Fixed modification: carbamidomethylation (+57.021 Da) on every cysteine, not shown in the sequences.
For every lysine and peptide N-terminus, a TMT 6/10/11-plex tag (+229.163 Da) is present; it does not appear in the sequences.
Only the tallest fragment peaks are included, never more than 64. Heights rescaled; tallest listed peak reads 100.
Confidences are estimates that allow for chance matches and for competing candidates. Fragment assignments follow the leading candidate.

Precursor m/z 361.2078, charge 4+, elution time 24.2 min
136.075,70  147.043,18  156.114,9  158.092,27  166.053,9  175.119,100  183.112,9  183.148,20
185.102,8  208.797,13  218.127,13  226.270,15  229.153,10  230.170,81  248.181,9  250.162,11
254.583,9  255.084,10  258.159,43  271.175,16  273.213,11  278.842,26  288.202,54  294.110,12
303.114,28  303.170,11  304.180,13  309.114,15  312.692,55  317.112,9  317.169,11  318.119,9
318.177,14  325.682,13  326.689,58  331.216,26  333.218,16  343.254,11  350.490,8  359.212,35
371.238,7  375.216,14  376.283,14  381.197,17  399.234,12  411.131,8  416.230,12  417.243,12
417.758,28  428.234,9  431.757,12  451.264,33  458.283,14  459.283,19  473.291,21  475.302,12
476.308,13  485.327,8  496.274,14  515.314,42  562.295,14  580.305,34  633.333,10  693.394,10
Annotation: 175.12 y1 +R; 288.20 y2 +L; 451.26 y3 +Y; 580.31 y4 +E; 693.39 y5 +L; 359.21 b1 +E; 515.31 b2 +R; 258.16 b2(2+); 326.69 b3(2+) +H; 218.13 b3(3+); 375.22 b4(2+) +P; 431.76 b5(2+) +L; 496.27 b6(2+) +E; 158.09 y1-NH3; 271.18 y2-NH3; 562.30 y4-H2O; 318.18 b3-NH3(2+); 331.22 a1; 136.08 immonium Y; 230.17 tag ion
Suggested sequence: ERHPLEYLR
Conf.: very strong
Molecular formula: C62[13C]4H105N18[15N]O17; Precursor mass error: -1.3 ppm; Neutral mass: 1440.802 Da; Stretches of unproven order: none

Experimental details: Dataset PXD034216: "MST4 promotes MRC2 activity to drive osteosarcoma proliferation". Species of origin: Homo sapiens. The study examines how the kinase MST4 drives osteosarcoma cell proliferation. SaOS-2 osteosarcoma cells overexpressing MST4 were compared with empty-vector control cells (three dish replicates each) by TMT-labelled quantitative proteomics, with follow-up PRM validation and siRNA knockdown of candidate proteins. Sample conditions: strain: SaOS-2; material: osteosarcoma cells; tmt mix: MST4 overexpression and empty vector control, three replicates each. The proteins underwent trypsin digestion. Peptides were fragmented with HCD and the spectra were recorded on Orbitrap Fusion.